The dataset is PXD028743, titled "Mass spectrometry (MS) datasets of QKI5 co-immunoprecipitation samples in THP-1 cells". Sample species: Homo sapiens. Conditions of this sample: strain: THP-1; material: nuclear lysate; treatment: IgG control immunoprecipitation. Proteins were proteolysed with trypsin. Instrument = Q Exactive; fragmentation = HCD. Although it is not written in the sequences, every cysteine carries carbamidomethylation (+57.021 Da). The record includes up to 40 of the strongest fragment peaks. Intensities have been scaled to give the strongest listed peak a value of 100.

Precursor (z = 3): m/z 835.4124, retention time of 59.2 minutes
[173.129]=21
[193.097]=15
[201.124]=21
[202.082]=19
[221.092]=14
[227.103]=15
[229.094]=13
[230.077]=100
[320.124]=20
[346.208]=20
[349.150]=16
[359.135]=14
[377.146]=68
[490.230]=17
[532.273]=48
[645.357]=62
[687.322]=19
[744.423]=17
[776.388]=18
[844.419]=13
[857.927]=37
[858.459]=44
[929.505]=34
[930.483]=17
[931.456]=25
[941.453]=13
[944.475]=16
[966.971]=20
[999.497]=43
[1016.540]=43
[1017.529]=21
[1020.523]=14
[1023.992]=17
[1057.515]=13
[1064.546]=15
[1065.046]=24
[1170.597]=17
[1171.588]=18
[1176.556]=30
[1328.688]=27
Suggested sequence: no confident match
Neutral mass: 2503.215 Da